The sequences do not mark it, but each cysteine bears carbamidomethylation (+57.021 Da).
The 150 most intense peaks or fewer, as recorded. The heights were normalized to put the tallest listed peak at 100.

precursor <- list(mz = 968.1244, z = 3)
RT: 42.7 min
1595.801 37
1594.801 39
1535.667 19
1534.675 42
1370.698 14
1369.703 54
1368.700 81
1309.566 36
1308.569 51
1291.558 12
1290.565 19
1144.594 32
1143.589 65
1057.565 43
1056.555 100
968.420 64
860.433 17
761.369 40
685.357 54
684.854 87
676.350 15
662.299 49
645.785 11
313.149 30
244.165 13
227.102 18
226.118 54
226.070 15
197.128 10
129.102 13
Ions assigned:
- y10, 1056.555
- y13 2+, 684.854
- y13, 1368.700
- y11, 1143.589
- y13 13C, 1369.703
- y13 2+ 13C, 685.357
- PQ internal, 226.118
- b15, 1308.569
- y6, 662.299
- y10 13C, 1057.565
- b17, 1534.675
- y7, 761.369
- y15, 1594.801
- y15 13C, 1595.801
- b15 13C, 1309.566
- y11 13C, 1144.594
- PQS internal, 313.149
- b17 13C, 1535.667
- b15-H2O, 1290.565
- PE internal, 227.102
- y8, 860.433
- y13 13C2, 1370.698
- y2, 244.165
- y1-H2O, 129.102
- b15-H2O 13C, 1291.558
- b15-H2O 2+, 645.785
- PV internal, 197.128
Sequence: AKGQSGGSSSGSESTPEPQSPVVVSSDEPK (high, 90%)
Chemical formula: C118H192N34O51
Calculated mass: 2901.3476 Da
Precursor error: +1.3 ppm
Share of listed intensity explained: 92%
Cleavages seen: 8 of 29
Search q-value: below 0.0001
From protein: Dihydrolipoamide acetyltransferase component of pyruvate dehydrogenase complex (LOC101257857, A0A3Q7GDJ7)
Residues: 129-158
Measured neutral mass: 2901.351 Da
Residues whose order the peaks leave open: A1-T15, P16-E17, P18-Q19, P21-V22, S25-E28, P29-K30

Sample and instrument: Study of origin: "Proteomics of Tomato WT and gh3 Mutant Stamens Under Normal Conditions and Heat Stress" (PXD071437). Species: Solanum lycopersicum. The sample: strain: Micro-Tom; material: stamens from 10 mm floral buds. Digestion: trypsin. Spectra from Q Exactive.